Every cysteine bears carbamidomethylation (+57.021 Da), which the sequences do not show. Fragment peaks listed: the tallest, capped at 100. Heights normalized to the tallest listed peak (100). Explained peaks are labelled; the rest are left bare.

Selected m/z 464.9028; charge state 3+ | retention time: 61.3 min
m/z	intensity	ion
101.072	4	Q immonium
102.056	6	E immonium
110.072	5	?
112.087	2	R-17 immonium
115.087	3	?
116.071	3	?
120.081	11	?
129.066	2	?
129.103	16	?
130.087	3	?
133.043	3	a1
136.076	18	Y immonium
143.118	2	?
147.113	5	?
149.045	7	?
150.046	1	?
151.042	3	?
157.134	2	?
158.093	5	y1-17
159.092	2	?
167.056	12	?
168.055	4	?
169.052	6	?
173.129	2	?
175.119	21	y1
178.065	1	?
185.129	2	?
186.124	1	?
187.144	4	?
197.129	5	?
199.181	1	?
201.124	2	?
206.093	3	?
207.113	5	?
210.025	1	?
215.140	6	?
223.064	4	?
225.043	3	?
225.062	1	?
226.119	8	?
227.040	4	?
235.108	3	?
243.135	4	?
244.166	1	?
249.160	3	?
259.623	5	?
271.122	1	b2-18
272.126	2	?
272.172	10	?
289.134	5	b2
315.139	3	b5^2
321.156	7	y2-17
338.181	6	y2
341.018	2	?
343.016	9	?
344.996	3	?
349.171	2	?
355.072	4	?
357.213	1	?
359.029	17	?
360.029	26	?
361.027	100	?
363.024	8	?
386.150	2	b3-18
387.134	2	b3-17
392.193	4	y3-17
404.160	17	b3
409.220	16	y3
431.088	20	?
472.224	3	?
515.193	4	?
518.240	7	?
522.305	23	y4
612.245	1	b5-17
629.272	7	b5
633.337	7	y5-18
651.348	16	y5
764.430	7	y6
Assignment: CKDPQLEIAYR (very high)
Mods: only the fixed ones
Chemical formula: C60H97N17O19S
Theoretical neutral mass: 1391.6867 Da
Explained intensity: 33%
Source protein: SPARC-related modular calcium-binding protein 2 (SMOC2, Q9H3U7)

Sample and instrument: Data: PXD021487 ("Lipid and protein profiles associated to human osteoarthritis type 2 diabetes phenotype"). The sample originates from Homo sapiens. Cartilage proteins digested with trypsin; peptides trapped and separated on a PepMap C18 nano column (180 min acetonitrile gradient), Q Exactive positive mode DDA top-10; label-free quantification in Proteome Discoverer 2.2. The sample: material: cartilage; clinical group: osteoarthritis. The digesting enzyme was trypsin. MS instrument: Q Exactive | fragmentation: HCD.